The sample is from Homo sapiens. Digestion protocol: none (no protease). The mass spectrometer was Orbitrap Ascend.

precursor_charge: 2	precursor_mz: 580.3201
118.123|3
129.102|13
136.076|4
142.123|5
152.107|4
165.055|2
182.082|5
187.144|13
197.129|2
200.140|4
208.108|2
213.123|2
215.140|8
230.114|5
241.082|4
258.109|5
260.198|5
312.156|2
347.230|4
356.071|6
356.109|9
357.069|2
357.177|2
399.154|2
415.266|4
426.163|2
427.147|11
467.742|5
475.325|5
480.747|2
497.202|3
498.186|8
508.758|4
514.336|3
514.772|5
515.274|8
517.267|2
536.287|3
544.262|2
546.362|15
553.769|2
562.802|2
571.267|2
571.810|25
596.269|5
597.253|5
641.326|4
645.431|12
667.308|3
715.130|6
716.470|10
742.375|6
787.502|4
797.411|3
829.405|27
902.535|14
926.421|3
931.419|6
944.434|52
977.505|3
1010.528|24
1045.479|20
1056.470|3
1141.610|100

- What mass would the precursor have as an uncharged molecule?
  1158.626 Da. Working: subtract the proton mass 1.00728 from the m/z, then multiply by 2.

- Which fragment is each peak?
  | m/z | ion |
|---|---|
| 230.114 | a2 |
| 241.082 | b2-NH3 |
| 258.109 | b2 |
| 260.198 | y2 |
| 347.230 | y3 |
| 356.109 | b3-NH3 |
| 357.177 | int DAAV |
| 415.266 | int AKSK |
| 426.163 | b4-H2O |
| 427.147 | b4-NH3 |
| 475.325 | y4 |
| 497.202 | b5-H2O |
| 498.186 | b5-NH3 |
| 514.772 | b10++ |
| 546.362 | y5 |
| 571.810 | parent-NH3++ |
| 596.269 | b6-H2O |
| 597.253 | b6-NH3 |
| 645.431 | y6 |
| 667.308 | b7-H2O |
| 716.470 | y7 |
| 787.502 | y8 |
| 902.535 | y9 |
| 1010.528 | b10-H2O |

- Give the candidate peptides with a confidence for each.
  - QEDAAVAKSKL (prob. 99%)

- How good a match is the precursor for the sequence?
  The calculated m/z comes out at 580.3195, for an error of +1.0 ppm.

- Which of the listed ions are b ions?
  b2 and b10.

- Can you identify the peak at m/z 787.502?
  Identity of m/z 787.502: y8 - the last 8 residues (AAVAKSKL), charge 1+.

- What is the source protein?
  Ribosome-binding protein 1 (RRBP1, Q9P2E9), residues 713 to 723.